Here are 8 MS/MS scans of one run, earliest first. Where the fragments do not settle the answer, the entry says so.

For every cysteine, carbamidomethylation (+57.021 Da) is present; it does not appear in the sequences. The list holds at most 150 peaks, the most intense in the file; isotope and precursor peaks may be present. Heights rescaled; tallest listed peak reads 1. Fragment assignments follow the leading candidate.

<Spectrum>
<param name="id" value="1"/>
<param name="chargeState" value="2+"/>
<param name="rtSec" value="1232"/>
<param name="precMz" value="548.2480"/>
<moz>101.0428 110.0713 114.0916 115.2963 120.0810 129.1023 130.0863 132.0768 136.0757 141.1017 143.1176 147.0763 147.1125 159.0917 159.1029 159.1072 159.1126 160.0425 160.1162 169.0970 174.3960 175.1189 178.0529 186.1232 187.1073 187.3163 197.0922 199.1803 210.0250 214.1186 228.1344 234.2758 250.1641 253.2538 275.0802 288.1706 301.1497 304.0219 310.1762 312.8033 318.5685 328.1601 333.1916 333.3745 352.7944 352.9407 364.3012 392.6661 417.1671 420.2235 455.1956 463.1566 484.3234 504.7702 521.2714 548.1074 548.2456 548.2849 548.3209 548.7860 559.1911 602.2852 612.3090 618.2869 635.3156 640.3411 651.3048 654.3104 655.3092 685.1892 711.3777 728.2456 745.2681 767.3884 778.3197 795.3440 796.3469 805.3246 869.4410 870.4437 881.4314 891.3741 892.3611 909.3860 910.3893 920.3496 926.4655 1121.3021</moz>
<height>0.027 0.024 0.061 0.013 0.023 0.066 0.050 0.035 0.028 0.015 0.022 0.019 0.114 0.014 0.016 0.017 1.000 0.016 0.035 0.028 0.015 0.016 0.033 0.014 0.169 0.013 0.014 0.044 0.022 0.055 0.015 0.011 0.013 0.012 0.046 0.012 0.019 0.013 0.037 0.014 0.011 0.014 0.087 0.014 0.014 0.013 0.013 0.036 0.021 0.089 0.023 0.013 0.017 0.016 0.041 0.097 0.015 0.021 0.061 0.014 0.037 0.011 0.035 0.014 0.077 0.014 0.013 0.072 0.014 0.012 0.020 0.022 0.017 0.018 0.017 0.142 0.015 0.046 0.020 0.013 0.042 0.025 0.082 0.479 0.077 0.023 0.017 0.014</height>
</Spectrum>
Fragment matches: [(129.1023, "y1-H2O"), (130.0863, "y1-NH3"), (147.1125, "y1"), (159.0917, "imm. W"), (159.1126, "a2"), (160.1162, "a2 iso1"), (169.0970, "b2-H2O"), (186.1232, "internal-VN-CO"), (187.1073, "b2"), (214.1186, "internal-VN"), (275.0802, "internal-NC"), (301.1497, "b3"), (333.1916, "y2"), (420.2235, "y3"), (455.1956, "y7++"), (463.1566, "internal-CNTS"), (521.2714, "y4"), (548.2456, "p++"), (618.2869, "y5-NH3"), (635.3156, "y5"), (778.3197, "y6-NH3"), (795.3440, "y6"), (796.3469, "y6 iso1"), (891.3741, "y7-H2O"), (892.3611, "y7-NH3"), (909.3860, "y7"), (910.3893, "y7 iso1")]
Possible identities: {"SVNCNTSWK": "99%"}
Chemical formula: C45H70N14O16S; Matched intensity: 66%; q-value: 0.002; Precursor neutral mass: 1094.481 Da

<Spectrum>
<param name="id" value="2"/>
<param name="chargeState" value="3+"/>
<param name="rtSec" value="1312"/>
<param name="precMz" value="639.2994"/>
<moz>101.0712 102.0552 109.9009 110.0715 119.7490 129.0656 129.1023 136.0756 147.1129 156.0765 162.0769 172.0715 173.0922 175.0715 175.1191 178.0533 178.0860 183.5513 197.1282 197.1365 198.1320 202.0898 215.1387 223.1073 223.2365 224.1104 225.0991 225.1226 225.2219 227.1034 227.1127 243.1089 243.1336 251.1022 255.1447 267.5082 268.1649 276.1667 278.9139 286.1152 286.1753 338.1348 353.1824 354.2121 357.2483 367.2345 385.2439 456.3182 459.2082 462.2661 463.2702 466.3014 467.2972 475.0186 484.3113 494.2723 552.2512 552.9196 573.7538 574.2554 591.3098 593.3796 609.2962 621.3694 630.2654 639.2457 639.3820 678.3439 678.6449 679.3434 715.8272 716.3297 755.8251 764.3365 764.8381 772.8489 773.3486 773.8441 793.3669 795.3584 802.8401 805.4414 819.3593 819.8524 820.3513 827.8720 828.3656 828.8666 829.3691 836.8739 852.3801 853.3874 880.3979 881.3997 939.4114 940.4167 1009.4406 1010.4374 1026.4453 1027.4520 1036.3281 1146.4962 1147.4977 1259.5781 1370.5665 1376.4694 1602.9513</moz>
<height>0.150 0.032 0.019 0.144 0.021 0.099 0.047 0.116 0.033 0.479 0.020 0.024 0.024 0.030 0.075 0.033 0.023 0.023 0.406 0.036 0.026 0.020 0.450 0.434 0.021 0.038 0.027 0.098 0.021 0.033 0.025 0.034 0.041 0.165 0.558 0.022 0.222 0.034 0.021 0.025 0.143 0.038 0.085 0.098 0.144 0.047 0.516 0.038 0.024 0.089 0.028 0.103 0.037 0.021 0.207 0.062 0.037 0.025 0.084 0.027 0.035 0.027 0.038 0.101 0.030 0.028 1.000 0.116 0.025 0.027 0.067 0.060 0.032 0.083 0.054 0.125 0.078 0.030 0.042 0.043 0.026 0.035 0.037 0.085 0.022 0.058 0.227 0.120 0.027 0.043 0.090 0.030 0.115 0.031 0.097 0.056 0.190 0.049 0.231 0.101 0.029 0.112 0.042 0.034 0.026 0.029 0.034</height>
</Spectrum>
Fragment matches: [(101.0712, "imm. Q"), (102.0552, "a1"), (110.0715, "imm. H"), (175.1191, "y1"), (215.1387, "a2"), (225.1226, "b2-H2O"), (243.1336, "b2"), (276.1667, "y2"), (286.1152, "internal-NGN"), (353.1824, "b3-H2O"), (462.2661, "y4"), (463.2702, "y4 iso1"), (573.7538, "y10++"), (574.2554, "y10++ iso1"), (591.3098, "y5"), (678.3439, "y6"), (679.3434, "y6 iso1"), (715.8272, "y13++"), (716.3297, "y13++ iso1"), (764.3365, "y14-NH3++"), (764.8381, "y14-NH3++ iso1"), (772.8489, "y14++"), (773.3486, "y14++ iso1"), (773.8441, "y14++ iso2"), (793.3669, "y7"), (827.8720, "y15-H2O++"), (828.3656, "y15-NH3++"), (828.8666, "y15-NH3++ iso1"), (829.3691, "y15-NH3++ iso2"), (836.8739, "y15++"), (880.3979, "y8"), (881.3997, "y8 iso1"), (1009.4406, "y9"), (1010.4374, "y9 iso1"), (1146.4962, "y10"), (1147.4977, "y10 iso1"), (1259.5781, "y11")]
Possible identities: {"EIQNGNLHESDSESVTR selected as M+1": "99%"}
Chemical formula: C76H123N25O33; Matched intensity: 31%; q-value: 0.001; Precursor neutral mass: 1914.876 Da (M+1 peak)

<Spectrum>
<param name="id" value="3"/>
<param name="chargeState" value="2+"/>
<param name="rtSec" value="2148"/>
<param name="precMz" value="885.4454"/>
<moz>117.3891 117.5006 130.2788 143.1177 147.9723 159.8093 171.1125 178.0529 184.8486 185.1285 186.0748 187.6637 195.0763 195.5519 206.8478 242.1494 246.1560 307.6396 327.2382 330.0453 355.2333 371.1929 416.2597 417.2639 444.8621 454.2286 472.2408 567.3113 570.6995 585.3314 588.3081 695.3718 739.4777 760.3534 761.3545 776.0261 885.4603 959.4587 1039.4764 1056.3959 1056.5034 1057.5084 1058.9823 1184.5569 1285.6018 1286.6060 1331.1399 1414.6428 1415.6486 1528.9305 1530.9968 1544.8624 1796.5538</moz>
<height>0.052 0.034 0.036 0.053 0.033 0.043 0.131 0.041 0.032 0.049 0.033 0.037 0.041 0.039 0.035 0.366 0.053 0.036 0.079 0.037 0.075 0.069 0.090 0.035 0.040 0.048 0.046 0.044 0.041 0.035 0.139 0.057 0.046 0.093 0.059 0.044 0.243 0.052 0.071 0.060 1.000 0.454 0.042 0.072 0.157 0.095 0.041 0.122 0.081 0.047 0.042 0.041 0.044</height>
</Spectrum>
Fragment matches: [(143.1177, "a2"), (171.1125, "b2"), (185.1285, "internal-AI"), (242.1494, "b3"), (246.1560, "y2"), (327.2382, "a4"), (355.2333, "b4"), (416.2597, "y4"), (417.2639, "y4 iso1"), (472.2408, "internal-IETQ"), (567.3113, "b6-H2O"), (585.3314, "b6"), (588.3081, "y6"), (695.3718, "b7-H2O"), (760.3534, "y8"), (761.3545, "y8 iso1"), (959.4587, "y10"), (1039.4764, "y11-NH3"), (1056.5034, "y11"), (1057.5084, "y11 iso1"), (1184.5569, "y12"), (1285.6018, "y13"), (1286.6060, "y13 iso1"), (1414.6428, "y14"), (1415.6486, "y14 iso1")]
Possible identities: {"AVAIETQPAQGDGDAVAR selected as M+1": "99%"}
Chemical formula: C73H121N23O28; Matched intensity: 72%; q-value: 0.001; Precursor neutral mass: 1768.876 Da (M+1 peak)

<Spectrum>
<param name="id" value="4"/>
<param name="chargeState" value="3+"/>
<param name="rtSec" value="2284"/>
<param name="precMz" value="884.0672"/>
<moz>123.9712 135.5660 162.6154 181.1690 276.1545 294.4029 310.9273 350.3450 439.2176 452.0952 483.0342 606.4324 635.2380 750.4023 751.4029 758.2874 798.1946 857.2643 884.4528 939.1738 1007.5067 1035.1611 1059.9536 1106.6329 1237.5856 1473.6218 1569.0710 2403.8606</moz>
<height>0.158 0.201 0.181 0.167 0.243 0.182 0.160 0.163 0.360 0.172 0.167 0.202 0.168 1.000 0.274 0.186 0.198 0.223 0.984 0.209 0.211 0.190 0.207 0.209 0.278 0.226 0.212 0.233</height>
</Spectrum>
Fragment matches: [(276.1545, "y2"), (439.2176, "y3"), (750.4023, "y6"), (751.4029, "y6 iso1"), (1007.5067, "y8"), (1237.5856, "y10")]
Possible identities: {"SSPPGNAGGATASN(deam)AGNTEEQPTLYEK selected as M+1": "20%", "SSPPGNAGGATASNAGN(deam)TEEQPTLYEK selected as M+1": "20%", "SSPPGN(deam)AGGATASNAGNTEEQPTLYEK selected as M+1": "20%"}
Precursor neutral mass: 2649.180 Da (M+1 peak)

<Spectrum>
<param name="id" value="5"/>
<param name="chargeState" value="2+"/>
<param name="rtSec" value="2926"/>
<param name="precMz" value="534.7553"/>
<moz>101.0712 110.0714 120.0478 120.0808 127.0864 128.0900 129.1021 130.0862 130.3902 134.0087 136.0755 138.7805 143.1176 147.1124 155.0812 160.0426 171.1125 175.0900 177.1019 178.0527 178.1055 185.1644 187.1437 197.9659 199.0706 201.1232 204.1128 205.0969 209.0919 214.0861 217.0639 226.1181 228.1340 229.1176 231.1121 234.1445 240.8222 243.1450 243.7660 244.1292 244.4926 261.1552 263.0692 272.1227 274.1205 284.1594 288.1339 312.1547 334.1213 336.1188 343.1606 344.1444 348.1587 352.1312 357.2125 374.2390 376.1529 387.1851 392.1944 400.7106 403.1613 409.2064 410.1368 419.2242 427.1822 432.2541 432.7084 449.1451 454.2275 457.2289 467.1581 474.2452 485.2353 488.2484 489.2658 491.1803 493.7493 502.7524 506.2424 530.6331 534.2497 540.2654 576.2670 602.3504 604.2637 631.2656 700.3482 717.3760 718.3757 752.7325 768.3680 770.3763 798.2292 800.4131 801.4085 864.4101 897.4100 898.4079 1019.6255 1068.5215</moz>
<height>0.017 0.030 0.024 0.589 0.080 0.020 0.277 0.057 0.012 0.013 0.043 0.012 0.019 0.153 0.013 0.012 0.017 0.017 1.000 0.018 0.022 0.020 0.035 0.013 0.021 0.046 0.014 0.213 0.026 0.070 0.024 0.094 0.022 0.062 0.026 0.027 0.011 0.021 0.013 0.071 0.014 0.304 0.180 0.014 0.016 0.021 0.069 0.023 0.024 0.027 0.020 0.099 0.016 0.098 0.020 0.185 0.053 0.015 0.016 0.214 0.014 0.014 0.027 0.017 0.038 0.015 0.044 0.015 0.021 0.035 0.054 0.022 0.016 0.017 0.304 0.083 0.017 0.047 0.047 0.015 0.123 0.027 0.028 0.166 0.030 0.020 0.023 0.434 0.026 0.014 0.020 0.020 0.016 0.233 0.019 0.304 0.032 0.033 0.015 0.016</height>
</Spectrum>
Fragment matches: [(120.0808, "imm. F"), (129.1021, "y1-H2O"), (130.0862, "y1-NH3"), (147.1124, "y1"), (177.1019, "a2"), (178.1055, "a2 iso1"), (201.1232, "internal-DI-CO"), (205.0969, "b2"), (228.1340, "internal-LN"), (229.1176, "internal-DI"), (243.1450, "y2-H2O"), (244.1292, "y2-NH3"), (261.1552, "y2"), (263.0692, "internal-M(ox)D"), (288.1339, "b3-CH4SO"), (334.1213, "b3-H2O"), (343.1606, "internal-DLN"), (344.1444, "internal-DID"), (352.1312, "b3"), (357.2125, "y3-NH3"), (374.2390, "y3"), (376.1529, "internal-M(ox)DI"), (400.7106, "y7-CH4SO++"), (403.1613, "b4-CH4SO"), (410.1368, "internal-FM(ox)D"), (432.7084, "y7++"), (449.1451, "b4-H2O"), (457.2289, "internal-DIDL"), (467.1581, "b4"), (474.2452, "y8-CH4SO++"), (489.2658, "y4"), (491.1803, "internal-M(ox)DID"), (502.7524, "p-CH4SO++"), (506.2424, "y8++"), (602.3504, "y5"), (700.3482, "y6-NH3"), (717.3760, "y6"), (718.3757, "y6 iso1"), (800.4131, "y7-CH4SO"), (864.4101, "y7")]
Possible identities: {"GFM(ox)DIDLNK": "99%"}
Chemical formula: C46H73N11O16S; Matched intensity: 79%; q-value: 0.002; Precursor neutral mass: 1067.496 Da

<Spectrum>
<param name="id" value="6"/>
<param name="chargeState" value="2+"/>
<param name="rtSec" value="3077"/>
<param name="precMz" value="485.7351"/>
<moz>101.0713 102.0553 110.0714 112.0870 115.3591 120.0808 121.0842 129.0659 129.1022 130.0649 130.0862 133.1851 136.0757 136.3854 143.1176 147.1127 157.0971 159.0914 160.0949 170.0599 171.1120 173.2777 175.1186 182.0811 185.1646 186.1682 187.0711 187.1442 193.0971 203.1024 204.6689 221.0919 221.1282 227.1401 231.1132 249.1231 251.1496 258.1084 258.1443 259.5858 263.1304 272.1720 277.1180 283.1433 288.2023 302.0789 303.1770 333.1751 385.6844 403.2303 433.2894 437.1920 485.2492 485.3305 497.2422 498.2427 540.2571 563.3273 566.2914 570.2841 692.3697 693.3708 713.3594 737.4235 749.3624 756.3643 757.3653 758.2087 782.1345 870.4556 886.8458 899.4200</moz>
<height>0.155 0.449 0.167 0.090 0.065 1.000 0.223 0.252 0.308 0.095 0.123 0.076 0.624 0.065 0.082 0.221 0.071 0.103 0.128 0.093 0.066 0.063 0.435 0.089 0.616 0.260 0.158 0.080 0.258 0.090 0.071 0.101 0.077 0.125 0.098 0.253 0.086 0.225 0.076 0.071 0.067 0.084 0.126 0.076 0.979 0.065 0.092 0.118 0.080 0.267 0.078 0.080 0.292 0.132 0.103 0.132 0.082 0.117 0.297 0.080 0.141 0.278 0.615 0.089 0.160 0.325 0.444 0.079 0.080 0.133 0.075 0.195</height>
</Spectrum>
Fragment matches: [(101.0713, "a2"), (102.0553, "imm. E"), (112.0870, "imm. R-NH3"), (120.0808, "imm. F"), (121.0842, "imm. F iso1"), (129.0659, "b2"), (136.0757, "imm. Y"), (175.1186, "y1"), (258.1084, "b3"), (288.2023, "y2"), (403.2303, "y3"), (566.2914, "y4"), (713.3594, "y5"), (899.4200, "y7")]
Possible identities: {"AGEFYDLR": "99%"}
Chemical formula: C44H63N11O14; Matched intensity: 43%; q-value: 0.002; Precursor neutral mass: 969.456 Da

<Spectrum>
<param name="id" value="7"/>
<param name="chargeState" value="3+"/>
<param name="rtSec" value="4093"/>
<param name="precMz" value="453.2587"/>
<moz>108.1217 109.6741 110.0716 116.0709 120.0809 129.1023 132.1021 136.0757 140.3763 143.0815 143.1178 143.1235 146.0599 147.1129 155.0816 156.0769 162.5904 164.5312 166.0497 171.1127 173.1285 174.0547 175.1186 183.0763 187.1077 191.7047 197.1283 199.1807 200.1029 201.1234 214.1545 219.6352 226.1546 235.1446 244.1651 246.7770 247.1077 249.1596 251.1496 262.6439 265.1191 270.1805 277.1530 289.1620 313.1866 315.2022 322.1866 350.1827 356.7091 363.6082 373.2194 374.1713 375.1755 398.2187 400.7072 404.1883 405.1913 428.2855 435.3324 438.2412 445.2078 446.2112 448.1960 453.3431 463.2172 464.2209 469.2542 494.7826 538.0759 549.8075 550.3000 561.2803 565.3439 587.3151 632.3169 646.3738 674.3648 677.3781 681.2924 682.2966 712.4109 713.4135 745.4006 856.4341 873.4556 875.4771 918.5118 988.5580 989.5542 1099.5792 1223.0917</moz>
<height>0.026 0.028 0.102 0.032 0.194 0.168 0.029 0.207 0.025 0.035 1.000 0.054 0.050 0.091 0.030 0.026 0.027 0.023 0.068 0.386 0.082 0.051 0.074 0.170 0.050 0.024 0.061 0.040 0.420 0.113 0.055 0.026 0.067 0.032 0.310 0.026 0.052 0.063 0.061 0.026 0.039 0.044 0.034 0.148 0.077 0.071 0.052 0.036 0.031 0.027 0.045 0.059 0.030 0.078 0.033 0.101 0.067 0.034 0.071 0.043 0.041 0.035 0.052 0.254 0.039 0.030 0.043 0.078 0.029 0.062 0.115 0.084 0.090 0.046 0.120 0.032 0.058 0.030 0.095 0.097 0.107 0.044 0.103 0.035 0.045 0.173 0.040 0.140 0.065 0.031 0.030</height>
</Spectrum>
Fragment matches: [(110.0716, "imm. H"), (120.0809, "imm. F"), (129.1023, "y1-H2O"), (136.0757, "imm. Y"), (143.1178, "a2"), (147.1129, "y1"), (171.1127, "b2"), (200.1029, "internal-AQ"), (214.1545, "a3"), (226.1546, "y2-H2O"), (244.1651, "y2"), (249.1596, "internal-LY-CO"), (251.1496, "internal-HL"), (277.1530, "internal-LY"), (313.1866, "internal-AQL"), (315.2022, "y3"), (322.1866, "internal-HLA"), (356.7091, "y6++"), (398.2187, "internal-FHL"), (428.2855, "y4"), (438.2412, "y7++"), (448.1960, "internal-YFH"), (469.2542, "internal-FHLA"), (494.7826, "y8++"), (550.3000, "y9-NH3++"), (561.2803, "internal-LYFH"), (565.3439, "y5"), (712.4109, "y6"), (713.4135, "y6 iso1"), (875.4771, "y7"), (988.5580, "y8"), (989.5542, "y8 iso1")]
Possible identities: {"AVAQLYFHLAPK": "99%"}
Chemical formula: C66H100N16O15; Matched intensity: 58%; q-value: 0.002; Precursor neutral mass: 1356.754 Da

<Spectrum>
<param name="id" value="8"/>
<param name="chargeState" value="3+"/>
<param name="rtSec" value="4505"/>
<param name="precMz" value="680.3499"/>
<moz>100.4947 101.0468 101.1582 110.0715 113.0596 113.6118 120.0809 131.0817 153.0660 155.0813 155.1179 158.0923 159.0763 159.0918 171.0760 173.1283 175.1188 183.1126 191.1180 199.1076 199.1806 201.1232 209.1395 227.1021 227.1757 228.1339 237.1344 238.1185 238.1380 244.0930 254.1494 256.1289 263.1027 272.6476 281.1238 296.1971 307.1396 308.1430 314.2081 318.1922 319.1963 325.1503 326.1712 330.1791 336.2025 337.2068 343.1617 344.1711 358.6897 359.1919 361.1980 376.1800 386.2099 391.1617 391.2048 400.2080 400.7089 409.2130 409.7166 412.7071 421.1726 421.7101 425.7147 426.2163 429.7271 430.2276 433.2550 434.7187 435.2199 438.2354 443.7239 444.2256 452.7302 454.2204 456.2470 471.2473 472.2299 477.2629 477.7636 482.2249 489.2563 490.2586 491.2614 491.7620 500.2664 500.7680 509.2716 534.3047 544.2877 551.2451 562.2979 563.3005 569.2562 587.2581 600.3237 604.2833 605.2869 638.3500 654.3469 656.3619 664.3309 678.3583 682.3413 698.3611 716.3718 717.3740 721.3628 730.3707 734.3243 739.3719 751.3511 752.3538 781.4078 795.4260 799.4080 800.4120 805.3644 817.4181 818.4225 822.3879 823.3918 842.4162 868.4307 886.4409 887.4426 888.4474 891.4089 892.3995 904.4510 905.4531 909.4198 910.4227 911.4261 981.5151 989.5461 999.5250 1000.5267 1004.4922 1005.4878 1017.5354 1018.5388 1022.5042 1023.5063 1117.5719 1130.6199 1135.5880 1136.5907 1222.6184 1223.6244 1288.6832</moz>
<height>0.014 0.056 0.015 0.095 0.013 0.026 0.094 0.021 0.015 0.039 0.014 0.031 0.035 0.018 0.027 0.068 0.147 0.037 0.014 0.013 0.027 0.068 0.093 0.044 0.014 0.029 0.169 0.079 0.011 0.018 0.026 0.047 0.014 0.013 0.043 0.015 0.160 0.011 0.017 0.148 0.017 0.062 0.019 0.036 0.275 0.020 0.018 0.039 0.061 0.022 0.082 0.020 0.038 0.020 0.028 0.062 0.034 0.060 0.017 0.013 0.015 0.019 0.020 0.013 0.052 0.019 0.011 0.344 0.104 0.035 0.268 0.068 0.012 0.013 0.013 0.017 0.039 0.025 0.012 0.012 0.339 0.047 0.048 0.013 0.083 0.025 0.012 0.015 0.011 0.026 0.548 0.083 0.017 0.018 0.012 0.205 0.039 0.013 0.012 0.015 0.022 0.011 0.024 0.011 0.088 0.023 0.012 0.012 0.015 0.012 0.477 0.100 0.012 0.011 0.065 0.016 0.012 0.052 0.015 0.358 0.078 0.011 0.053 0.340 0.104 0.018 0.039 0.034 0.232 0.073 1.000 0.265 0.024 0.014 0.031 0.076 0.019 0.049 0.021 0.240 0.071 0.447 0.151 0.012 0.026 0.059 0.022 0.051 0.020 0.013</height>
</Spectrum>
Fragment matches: [(110.0715, "imm. H"), (120.0809, "imm. F"), (131.0817, "internal-GT-CO"), (155.0813, "internal-PG"), (158.0923, "y1-NH3"), (159.0763, "internal-GT"), (159.0918, "imm. W"), (173.1283, "internal-SL-CO"), (175.1188, "y1"), (183.1126, "internal-SL-H2O"), (199.1076, "internal-PE-CO"), (199.1806, "internal-LL-CO"), (201.1232, "internal-SL"), (209.1395, "a2"), (227.1021, "internal-PE"), (227.1757, "internal-LL"), (237.1344, "b2"), (238.1185, "internal-PGT-H2O"), (238.1380, "b2 iso1"), (244.0930, "internal-DQ"), (256.1289, "internal-PGT"), (263.1027, "internal-FD"), (272.6476, "b5-H2O++"), (296.1971, "internal-VVP"), (314.2081, "internal-SLL"), (318.1922, "b3-H2O"), (319.1963, "b3-H2O iso1"), (326.1712, "internal-VPE"), (330.1791, "b6++"), (336.2025, "b3"), (337.2068, "b3 iso1"), (343.1617, "internal-PGTS"), (344.1711, "y2-NH3"), (358.6897, "b7++"), (359.1919, "internal-GTSL"), (361.1980, "y2"), (376.1800, "y5++"), (391.1617, "internal-FDQ"), (400.2080, "b8-H2O++"), (400.7089, "b8-H2O++ iso1"), (409.2130, "b8++"), (409.7166, "b8++ iso1"), (421.1726, "internal-SAFD"), (433.2550, "b4"), (443.7239, "b9-H2O++"), (444.2256, "b9-H2O++ iso1"), (452.7302, "b9++"), (456.2470, "internal-PGTSL"), (471.2473, "y3-H2O"), (472.2299, "y3-NH3"), (482.2249, "internal-PEPGT"), (489.2563, "y3"), (490.2586, "y3 iso1"), (500.2664, "b10-H2O++"), (500.7680, "b10-H2O++ iso1"), (509.2716, "b10++"), (534.3047, "a5"), (544.2877, "b5-H2O"), (562.2979, "b5"), (563.3005, "b5 iso1"), (569.2562, "internal-PEPGTS"), (587.2581, "y4-NH3"), (600.3237, "b12-H2O++"), (604.2833, "y4"), (605.2869, "y4 iso1"), (682.3413, "y12-NH3++"), (698.3611, "b7-H2O"), (716.3718, "b7"), (717.3740, "b7 iso1"), (730.3707, "y13-H2O++"), (734.3243, "y5-NH3"), (739.3719, "y13++"), (751.3511, "y5"), (752.3538, "y5 iso1"), (799.4080, "b8-H2O"), (800.4120, "b8-H2O iso1"), (805.3644, "y6-NH3"), (817.4181, "b8"), (818.4225, "b8 iso1"), (822.3879, "y6"), (823.3918, "y6 iso1"), (886.4409, "b9-H2O"), (887.4426, "b9-H2O iso1"), (888.4474, "b9-H2O iso2"), (891.4089, "y7-H2O"), (892.3995, "y7-NH3"), (904.4510, "b9"), (905.4531, "b9 iso1"), (909.4198, "y7"), (910.4227, "y7 iso1"), (911.4261, "y7 iso2"), (989.5461, "a10"), (999.5250, "b10-H2O"), (1000.5267, "b10-H2O iso1"), (1004.4922, "y8-H2O"), (1005.4878, "y8-H2O iso1"), (1017.5354, "b10"), (1018.5388, "b10 iso1"), (1022.5042, "y8"), (1023.5063, "y8 iso1"), (1117.5719, "y9-H2O"), (1130.6199, "b11"), (1135.5880, "y9"), (1136.5907, "y9 iso1"), (1222.6184, "y10"), (1223.6244, "y10 iso1"), (1288.6832, "b13")]
Possible identities: {"HVVPEPGTSLLSAFDQWR": "99%"}
Chemical formula: C93H139N25O27; Matched intensity: 85%; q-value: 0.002; Precursor neutral mass: 2038.028 Da

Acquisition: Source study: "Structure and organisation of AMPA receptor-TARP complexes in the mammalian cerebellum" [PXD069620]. The sample derives from Sus scrofa domesticus. Recorded for this sample: material: cerebellar synaptosome AMPA receptor complexes; treatment: GluA4 nanobody (Nb74) pull-down. The proteins were cleaved with trypsin. MS2 spectra: HCD, acquired on Q Exactive Plus.